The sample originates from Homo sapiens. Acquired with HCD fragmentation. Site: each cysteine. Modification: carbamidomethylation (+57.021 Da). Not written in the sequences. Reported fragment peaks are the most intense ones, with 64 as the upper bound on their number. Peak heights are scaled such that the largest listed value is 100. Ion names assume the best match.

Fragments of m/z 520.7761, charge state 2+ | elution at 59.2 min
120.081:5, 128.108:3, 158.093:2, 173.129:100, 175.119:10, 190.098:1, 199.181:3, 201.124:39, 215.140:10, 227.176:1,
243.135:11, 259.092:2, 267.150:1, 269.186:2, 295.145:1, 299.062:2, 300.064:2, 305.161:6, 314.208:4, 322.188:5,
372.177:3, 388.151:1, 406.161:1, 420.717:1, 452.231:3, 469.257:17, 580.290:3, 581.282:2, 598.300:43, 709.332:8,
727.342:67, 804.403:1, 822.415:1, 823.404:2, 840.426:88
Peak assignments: 175.119 y1 +R, 322.188 y2 +F, 469.257 y3 +F, 598.300 y4 +E, 727.342 y5 +E, 840.426 y6 +L, 420.717 y6^2, 201.124 b2 +SL, 314.208 b3 +L, 158.093 y1-NH3, 305.161 y2-NH3, 452.231 y3-NH3, 580.290 y4-H2O, 709.332 y5-H2O, 822.415 y6-H2O, 823.404 y6-NH3, 173.129 a2, 199.181 int LL-CO, 215.140 int LE-CO, 227.176 int LL, 243.135 int LE, 259.092 int EE, 267.150 int FF-CO, 295.145 int FF, 372.177 int LEE, 388.151 int EEF-H2O, 406.161 int EEF, 120.081 imm F
Shortlist:
- SLLEEFFR | confident
Theoretical neutral mass: 1039.5338 Da; Mass error: +3.6 ppm; Backbone bonds with an ion: 6 of 7; From protein: Dual specificity calcium/calmodulin-dependent 3',5'-cyclic nucleotide phosphodiesterase 1C (PDE1C, Q14123); Protein positions: 393-400; Species: Homo sapiens; Observed mass: 1039.538 Da; Order not fixed by the main ion series: S1-L2